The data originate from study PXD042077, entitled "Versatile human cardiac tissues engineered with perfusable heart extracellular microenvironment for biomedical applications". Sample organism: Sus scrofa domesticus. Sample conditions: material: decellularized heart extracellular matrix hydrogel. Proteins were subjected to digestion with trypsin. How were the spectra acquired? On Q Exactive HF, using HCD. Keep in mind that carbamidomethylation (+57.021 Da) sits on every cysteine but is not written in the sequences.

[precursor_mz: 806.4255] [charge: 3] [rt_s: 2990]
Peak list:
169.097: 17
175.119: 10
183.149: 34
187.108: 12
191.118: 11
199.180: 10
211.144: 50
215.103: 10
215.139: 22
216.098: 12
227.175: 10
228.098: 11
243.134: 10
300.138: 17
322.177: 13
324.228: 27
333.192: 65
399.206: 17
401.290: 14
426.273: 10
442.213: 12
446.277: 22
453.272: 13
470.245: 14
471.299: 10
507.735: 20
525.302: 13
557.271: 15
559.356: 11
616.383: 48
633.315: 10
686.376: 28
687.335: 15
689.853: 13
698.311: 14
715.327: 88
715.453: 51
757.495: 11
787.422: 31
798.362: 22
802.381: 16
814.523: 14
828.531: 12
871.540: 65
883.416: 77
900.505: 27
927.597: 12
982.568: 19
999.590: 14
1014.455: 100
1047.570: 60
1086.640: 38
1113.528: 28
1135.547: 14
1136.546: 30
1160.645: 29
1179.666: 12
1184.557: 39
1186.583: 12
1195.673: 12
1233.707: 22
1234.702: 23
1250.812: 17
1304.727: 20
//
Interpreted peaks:
333.192: y2
446.277: y3
559.356: y4
616.383: y5
715.453: y6
814.523: y7
871.540: y8
999.590: y9
1086.640: y10
1233.707: y11
1304.727: y12
715.327: b6
883.416: b8
442.213: b8(2+)
1014.455: b9
507.735: b9(2+)
1113.528: b10
557.271: b10(2+)
1184.557: b11
802.381: b15(2+)
982.568: y9-NH3
698.311: b6-NH3
687.335: a6
169.097: int(PA)
199.180: int(LI-CO)
216.098: int(SQ)
227.175: int(LI)
300.138: int(PAM)
399.206: int(VPAM)
470.245: int(PAMVA)
1234.702: y11 M+1
Call: KDEDQVPAMVAFSQGVVGLIWK, probability 99%
Modifications: none | Chemical formula: C110H173N27O32S | Backbone bonds with an ion: 14 of 21 | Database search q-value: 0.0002 | Order taken from the database: K1-V6, P7-A8, W21-K22